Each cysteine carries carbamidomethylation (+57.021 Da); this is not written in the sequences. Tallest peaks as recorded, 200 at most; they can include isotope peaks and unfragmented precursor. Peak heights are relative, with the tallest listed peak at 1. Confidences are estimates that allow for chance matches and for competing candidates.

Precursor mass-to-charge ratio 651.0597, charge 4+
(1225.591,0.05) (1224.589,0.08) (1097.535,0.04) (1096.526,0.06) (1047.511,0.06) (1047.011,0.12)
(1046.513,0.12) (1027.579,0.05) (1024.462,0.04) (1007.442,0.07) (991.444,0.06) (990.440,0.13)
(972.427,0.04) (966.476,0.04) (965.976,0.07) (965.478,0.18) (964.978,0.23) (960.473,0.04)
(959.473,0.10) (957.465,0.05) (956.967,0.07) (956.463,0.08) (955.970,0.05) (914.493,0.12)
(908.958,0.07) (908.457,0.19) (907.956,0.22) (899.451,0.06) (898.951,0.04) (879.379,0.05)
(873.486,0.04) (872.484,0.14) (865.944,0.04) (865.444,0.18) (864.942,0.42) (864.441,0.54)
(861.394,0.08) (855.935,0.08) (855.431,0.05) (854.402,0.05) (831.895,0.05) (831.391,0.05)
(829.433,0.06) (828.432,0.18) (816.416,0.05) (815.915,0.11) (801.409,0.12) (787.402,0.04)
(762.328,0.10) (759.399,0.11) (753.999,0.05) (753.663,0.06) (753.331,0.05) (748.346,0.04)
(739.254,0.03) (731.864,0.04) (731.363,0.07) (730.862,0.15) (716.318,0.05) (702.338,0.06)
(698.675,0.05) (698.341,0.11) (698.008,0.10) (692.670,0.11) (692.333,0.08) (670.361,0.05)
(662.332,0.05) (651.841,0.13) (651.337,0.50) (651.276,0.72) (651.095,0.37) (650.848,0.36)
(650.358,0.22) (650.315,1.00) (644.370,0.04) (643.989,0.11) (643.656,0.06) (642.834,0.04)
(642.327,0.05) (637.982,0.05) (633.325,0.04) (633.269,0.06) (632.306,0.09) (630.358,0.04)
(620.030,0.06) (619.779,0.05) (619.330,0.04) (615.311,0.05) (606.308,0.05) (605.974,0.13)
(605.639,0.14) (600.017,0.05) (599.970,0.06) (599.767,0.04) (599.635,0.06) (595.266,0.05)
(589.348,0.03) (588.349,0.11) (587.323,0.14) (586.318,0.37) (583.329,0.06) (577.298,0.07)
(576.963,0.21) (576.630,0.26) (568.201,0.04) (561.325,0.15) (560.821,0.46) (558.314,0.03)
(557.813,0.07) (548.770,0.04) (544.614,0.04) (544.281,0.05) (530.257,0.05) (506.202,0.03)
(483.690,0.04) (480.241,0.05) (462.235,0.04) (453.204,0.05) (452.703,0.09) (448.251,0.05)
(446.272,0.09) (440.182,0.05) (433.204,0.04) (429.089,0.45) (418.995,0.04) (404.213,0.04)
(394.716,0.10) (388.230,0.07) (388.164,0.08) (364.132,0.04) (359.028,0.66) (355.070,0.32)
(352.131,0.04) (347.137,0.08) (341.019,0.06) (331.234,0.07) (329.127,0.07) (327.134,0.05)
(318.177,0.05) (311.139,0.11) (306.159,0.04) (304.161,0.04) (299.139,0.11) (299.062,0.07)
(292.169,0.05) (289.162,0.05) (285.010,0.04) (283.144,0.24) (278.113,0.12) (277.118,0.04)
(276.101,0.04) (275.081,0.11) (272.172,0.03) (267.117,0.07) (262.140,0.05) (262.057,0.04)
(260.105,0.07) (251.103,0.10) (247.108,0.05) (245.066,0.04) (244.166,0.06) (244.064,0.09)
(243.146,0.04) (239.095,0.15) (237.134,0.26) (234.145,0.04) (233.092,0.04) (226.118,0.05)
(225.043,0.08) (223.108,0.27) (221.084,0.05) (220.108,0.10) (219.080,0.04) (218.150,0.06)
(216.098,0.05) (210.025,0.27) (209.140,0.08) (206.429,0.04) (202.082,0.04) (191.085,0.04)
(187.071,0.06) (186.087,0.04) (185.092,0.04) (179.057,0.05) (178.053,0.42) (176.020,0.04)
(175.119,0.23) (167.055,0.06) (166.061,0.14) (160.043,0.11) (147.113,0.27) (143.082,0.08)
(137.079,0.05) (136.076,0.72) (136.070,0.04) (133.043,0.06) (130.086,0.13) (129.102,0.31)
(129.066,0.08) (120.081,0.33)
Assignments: 175.12 [y1] | 446.27 [y4] | 583.33 [y5] | 292.17 [y5^2+] | 670.36 [y6] | 828.43 [y8] | 959.47 [y9] | 480.24 [y9^2+] | 1096.53 [y10] | 548.77 [y10^2+] | 1224.59 [y11] | 662.33 [y12^2+] | 730.86 [y13^2+] | 787.40 [y14^2+] | 815.92 [y15^2+] | 544.28 [y15^3+] | 864.44 [y16^2+] | 576.63 [y16^3+] | 907.96 [y17^2+] | 605.64 [y17^3+] | 964.98 [y18^2+] | 643.66 [y18^3+] | 1046.51 [y19^2+] | 698.01 [y19^3+] | 129.07 [b2] | 260.11 [b3] | 347.14 [b4] | 855.43 [y16-H2O^2+] | 855.94 [y16-NH3^2+] | 898.95 [y17-H2O^2+] | 899.45 [y17-NH3^2+] | 955.97 [y18-H2O^2+] | 956.46 [y18-NH3^2+] | 329.13 [b4-H2O] | 276.10 [internal-GMS] | 136.08 [Imm-Y] | 137.08 [Imm-Y 13C] | 544.61 [y15^3+ 13C] | 576.96 [y16^3+ 13C] | 577.30 [y16^3+ 13C2] | 605.97 [y17^3+ 13C] | 606.31 [y17^3+ 13C2] | 643.99 [y18^3+ 13C] | 698.34 [y19^3+ 13C] | 698.68 [y19^3+ 13C2] | 731.36 [y13^2+ 13C] | 731.86 [y13^2+ 13C2] | 816.42 [y15^2+ 13C] | 829.43 [y8 13C] | 864.94 [y16^2+ 13C] | 865.44 [y16^2+ 13C2] | 865.94 [y16^2+ 13C3] | 908.46 [y17^2+ 13C] | 908.96 [y17^2+ 13C2] | 956.97 [y18-NH3^2+ 13C] | 957.47 [y18-NH3^2+ 13C2] | 960.47 [y9 13C] | 965.48 [y18^2+ 13C] | 965.98 [y18^2+ 13C2] | 966.48 [y18^2+ 13C3] | 1047.01 [y19^2+ 13C] | 1047.51 [y19^2+ 13C2] | 1097.54 [y10 13C] | 1225.59 [y11 13C]
Proposed peptides:
1. AGMSYYNSPGLHVQHMGTSHGITR (confidence 99%)
PTMs: none
Monoisotopic mass: 2600.2013 Da
Cleavages seen: 19 of 23
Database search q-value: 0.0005
Protein: Coiled-coil domain-containing protein 6 (CCDC6, Q16204)
Location: 388-411
Measured neutral mass: 2600.210 Da
Order not fixed by the main ion series: A1-G2, G17-T18, G21-T23

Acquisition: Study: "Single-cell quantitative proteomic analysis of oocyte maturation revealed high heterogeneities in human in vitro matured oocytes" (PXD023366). The sample was taken from Homo sapiens. Experimental condition: material: oocyte (single cell); time: metaphase II; treatment: in vitro maturation. Proteins were digested with trypsin. The fragmentation method was HCD, and the measurements were made on Q Exactive HF.